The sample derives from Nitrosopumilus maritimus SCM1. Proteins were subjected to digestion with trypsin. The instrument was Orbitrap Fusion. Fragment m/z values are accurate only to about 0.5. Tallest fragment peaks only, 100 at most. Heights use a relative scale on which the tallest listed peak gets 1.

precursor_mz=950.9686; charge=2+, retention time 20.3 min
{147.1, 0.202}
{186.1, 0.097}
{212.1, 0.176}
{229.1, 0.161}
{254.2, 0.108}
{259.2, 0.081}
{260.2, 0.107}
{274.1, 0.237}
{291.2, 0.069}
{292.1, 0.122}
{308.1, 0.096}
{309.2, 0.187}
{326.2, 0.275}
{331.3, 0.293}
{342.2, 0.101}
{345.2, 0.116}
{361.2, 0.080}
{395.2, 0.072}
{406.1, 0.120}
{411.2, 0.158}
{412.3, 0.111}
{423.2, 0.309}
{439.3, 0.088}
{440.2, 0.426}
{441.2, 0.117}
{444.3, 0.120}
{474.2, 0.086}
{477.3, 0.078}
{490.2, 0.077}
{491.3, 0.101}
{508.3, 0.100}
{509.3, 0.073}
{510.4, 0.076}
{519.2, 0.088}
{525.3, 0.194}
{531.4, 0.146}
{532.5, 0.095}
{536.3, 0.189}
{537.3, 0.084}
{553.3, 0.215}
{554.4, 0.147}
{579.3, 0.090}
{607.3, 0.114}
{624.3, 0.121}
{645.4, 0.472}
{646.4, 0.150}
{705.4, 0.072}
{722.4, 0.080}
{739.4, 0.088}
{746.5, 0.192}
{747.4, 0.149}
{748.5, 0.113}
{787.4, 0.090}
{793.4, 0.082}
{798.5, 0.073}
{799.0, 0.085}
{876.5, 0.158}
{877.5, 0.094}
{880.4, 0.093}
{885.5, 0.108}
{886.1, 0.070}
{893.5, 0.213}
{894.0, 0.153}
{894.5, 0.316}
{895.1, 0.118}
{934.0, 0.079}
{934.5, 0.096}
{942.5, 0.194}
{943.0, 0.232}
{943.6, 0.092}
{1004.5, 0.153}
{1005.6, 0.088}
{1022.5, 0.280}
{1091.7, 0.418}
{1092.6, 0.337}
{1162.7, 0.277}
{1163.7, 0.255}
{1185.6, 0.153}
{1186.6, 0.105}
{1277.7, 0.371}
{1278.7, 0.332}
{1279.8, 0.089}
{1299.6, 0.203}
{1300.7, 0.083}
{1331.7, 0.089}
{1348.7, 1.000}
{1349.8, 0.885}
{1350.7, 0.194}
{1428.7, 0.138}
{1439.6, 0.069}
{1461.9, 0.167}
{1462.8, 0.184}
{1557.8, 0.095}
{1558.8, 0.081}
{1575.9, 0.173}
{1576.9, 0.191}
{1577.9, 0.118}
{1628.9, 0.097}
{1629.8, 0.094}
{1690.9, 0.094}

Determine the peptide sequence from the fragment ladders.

Precursor (2+) at m/z 950.9686: neutral mass 1899.923 Da.

With water plus a proton (19.018) as the starting point, the y ladder from the C-terminus reads:
y1 147.1: +128.1 = K/Q
y2 260.2: +113.1 = L/I
y3 331.3: +71.1 = A
y4 444.3: +113.0 = L/I
y5 531.4: +87.1 = S
y7 747.4: +216.0 = a gap, perhaps D + T, or E + S
y8 876.5: +129.1 = E
y9 1004.5: +128.0 = K/Q
y10 1091.7: +87.2 = S
y11 1162.7: +71.0 = A
y12 1277.7: +115.0 = D
y13 1348.7: +71.0 = A
y14 1461.9: +113.2 = L/I
y15 1575.9: +114.0 = N
Interval from the last y ion to the full peptide (MH+): 325.0 = residues not identified by this step

The b-ion series, read from the N-terminus, with a start of 1.007 (one proton):
b2 212.1: +211.1 = a gap, perhaps N + P
b3 326.2: +114.1 = N
b4 440.2: +114.0 = N
b5 553.3: +113.1 = L/I
b6 624.3: +71.0 = A
b7 739.4: +115.1 = D

Putting the steps together: <gap 211.1>NNLADAS(K/Q)E<gap 216.0>SLAL(K/Q). This is not a full sequence. L is written for L/I.

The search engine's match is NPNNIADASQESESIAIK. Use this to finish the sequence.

The gap of 211.1 is NP, calculated 211.096.
The gap of 216.0 is SE, calculated 216.075.
The whole peptide comes to 1899.917 Da, against 1899.923 measured.

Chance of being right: 99%
Fragment ions:
* 147.1 = y1
* 260.2 = y2
* 331.3 = y3
* 444.3 = y4
* 531.4 = y5
* 747.4 = y7
* 876.5 = y8
* 1004.5 = y9
* 1091.7 = y10
* 1162.7 = y11
* 1277.7 = y12
* 1348.7 = y13
* 1461.9 = y14
* 1575.9 = y15
* 894.0 = y17++
* 212.1 = b2
* 326.2 = b3
* 440.2 = b4
* 553.3 = b5
* 624.3 = b6
* 739.4 = b7
* 1557.8 = y15-H2O
* 308.1 = b3-H2O
* 309.2 = b3-NH3
* 423.2 = b4-NH3
* 536.3 = b5-NH3
* 607.3 = b6-NH3
* 722.4 = b7-NH3
* 793.4 = b8-NH3
* 880.4 = b9-NH3
* 1439.6 = b14-H2O
* 525.3 = a5
* 441.2 = b4 iso1
* 537.3 = b5-NH3 iso1
* 877.5 = y8 iso1
* 1005.6 = y9 iso1
* 1092.6 = y10 iso1
* 1163.7 = y11 iso1
* 1278.7 = y12 iso1
* 1349.8 = y13 iso1
* 1462.8 = y14 iso1
* 1576.9 = y15 iso1